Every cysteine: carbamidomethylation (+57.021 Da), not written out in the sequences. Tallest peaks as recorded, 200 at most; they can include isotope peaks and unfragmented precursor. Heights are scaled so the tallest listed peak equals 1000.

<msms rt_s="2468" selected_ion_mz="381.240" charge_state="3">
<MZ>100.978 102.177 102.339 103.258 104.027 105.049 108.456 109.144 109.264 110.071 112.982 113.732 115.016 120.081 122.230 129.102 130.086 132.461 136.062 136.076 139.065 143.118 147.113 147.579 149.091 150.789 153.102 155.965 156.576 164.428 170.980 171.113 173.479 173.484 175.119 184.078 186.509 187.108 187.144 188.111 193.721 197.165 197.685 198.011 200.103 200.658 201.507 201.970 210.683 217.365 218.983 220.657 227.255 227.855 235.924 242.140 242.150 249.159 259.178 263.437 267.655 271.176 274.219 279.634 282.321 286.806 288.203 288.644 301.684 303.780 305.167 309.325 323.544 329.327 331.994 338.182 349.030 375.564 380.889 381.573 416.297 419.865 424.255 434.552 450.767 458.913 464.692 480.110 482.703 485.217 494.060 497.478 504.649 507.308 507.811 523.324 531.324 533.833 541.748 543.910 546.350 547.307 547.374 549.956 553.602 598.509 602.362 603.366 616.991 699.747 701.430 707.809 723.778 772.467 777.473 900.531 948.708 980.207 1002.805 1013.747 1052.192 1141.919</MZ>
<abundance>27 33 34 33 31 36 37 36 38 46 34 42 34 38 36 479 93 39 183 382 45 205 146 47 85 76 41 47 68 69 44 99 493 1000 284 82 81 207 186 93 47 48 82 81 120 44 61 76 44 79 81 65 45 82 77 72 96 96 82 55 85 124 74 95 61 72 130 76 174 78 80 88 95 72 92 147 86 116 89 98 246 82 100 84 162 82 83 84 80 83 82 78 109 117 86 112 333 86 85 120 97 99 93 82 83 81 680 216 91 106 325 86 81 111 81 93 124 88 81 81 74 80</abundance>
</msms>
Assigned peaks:
175.119 → y1 +R
288.203 → y2 +L
416.297 → y3 +K
531.324 → y4 +D
602.362 → y5 +A
301.684 → y5(2+)
701.430 → y6 +V
772.467 → y7 +A
900.531 → y9 +GA
450.767 → y9(2+)
507.308 → y10(2+) +L
271.176 → y2-NH3
424.255 → b5-NH3
523.324 → b6-NH3
375.564 → p-NH3(3+)
200.103 → internal GAA
242.150 → internal LGA
507.811 → y10(2+) isotope
603.366 → y5 isotope
Suggested sequence: KLGAAVADKLR
Probability correct: 99%
Other candidates: n/a
Mods: none | Monoisotopic mass: 1140.6979 Da | Backbone bonds with an ion: 9 of 10 | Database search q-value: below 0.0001 | Source protein: Chloroplast triosephosphate isomerase (TIM, Q5S7Y5) | Protein positions: 223-233 | Organism: Chlamydomonas reinhardtii | Neutral mass: 1140.698 Da

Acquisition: Sample source (organism): Chlamydomonas reinhardtii. Sample conditions: material: soluble secretome of mating gametes; extract: SDS-PAGE gel slice, tryptic digest. Proteolysis was carried out with trypsin. Spectra were recorded on Orbitrap Fusion using HCD fragmentation.